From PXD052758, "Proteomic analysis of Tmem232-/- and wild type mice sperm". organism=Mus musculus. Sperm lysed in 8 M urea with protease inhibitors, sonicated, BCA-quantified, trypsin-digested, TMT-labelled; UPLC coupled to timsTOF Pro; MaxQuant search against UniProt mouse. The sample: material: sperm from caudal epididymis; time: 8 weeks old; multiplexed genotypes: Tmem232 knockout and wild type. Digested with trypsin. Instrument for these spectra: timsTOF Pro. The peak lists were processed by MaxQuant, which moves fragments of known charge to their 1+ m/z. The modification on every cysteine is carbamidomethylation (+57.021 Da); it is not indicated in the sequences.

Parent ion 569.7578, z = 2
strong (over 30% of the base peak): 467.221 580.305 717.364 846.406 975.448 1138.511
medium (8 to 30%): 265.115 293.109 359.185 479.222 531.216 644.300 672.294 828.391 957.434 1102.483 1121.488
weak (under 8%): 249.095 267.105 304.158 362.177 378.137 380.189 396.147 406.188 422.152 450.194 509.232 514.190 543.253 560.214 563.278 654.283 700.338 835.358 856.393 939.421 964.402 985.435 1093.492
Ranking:
  YEEHLYER, very high
Monoisotopic mass: 1137.5091 Da | Explained intensity: 91% | Bond coverage: 7 of 7 | Organism: Schistosoma japonicum | Observed mass: 1137.501 Da | Order not shown by the fragments: none
Marked peaks: int. EH-H2O at 249.095, a_2 at 265.115, int. EH at 267.105, b_2 at 293.109, y_2 at 304.158, y_5++ at 359.185, int. EHL-H2O at 362.177, int. EEH-H2O at 378.137, int. EHL at 380.189, int. EEH at 396.147, b_3 at 422.152, y_3-NH3 at 450.194, y_3 at 467.221, y_7-H2O++ at 479.222, int. EEHL at 509.232, int. EHLY at 543.253, y_4-NH3 at 563.278, y_4 at 580.305, a_5 at 644.300, b_5-H2O at 654.283, b_5 at 672.294, y_5-NH3 at 700.338, y_5 at 717.364, y_6-H2O at 828.391, b_6 at 835.358, y_6 at 846.406, y_7-H2O at 957.434, b_7 at 964.402, y_7 at 975.448, precursor at 1138.511